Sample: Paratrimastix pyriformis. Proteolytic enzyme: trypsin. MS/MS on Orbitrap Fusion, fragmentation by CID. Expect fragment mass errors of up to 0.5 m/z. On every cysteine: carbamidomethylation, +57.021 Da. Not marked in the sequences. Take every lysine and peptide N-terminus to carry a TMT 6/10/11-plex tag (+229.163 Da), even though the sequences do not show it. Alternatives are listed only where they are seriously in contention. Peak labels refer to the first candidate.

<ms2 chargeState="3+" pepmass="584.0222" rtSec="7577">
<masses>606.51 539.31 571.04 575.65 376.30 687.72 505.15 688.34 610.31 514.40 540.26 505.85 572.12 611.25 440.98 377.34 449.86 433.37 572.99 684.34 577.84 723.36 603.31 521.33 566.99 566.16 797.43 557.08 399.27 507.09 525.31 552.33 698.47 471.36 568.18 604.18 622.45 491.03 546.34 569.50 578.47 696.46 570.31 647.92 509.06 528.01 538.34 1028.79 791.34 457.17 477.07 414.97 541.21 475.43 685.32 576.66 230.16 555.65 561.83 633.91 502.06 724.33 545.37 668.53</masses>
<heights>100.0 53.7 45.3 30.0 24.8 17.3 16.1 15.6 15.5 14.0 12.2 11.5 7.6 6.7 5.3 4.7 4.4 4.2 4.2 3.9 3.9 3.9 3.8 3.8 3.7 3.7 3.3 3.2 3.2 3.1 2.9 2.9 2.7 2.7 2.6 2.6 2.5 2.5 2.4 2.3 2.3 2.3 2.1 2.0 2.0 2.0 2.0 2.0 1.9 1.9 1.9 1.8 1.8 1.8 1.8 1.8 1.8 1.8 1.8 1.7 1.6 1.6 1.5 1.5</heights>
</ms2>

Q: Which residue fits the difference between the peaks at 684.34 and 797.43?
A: The distance between the peaks is 113.09, which fits the residue mass of leucine or isoleucine (L/I), 113.08.

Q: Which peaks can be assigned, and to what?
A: 376.30 -> y1 +K; 539.31 -> y2 +Y; 610.31 -> y3 +A; 723.36 -> y4 +L; 471.36 -> b3 +AAV; 684.34 -> b5 +NV; 797.43 -> b6 +I; 399.27 -> b6^2; 449.86 -> b7^2 +T; 514.40 -> b8^2 +E; 571.04 -> b9^2 +L; 606.51 -> b10^2 +A; 687.72 -> b11^2 +Y; 521.33 -> y2-H2O; 505.15 -> b8-H2O^2; 377.34 -> y1 13C; 540.26 -> y2 13C; 611.25 -> y3 13C; 685.32 -> b5 13C; 724.33 -> y4 13C

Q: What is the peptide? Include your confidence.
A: AAVNVITELAYK, 99%

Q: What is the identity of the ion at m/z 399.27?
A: For m/z 399.27, the assignment is b6^2: the first 6 residues (AAVNVI), charge 2+.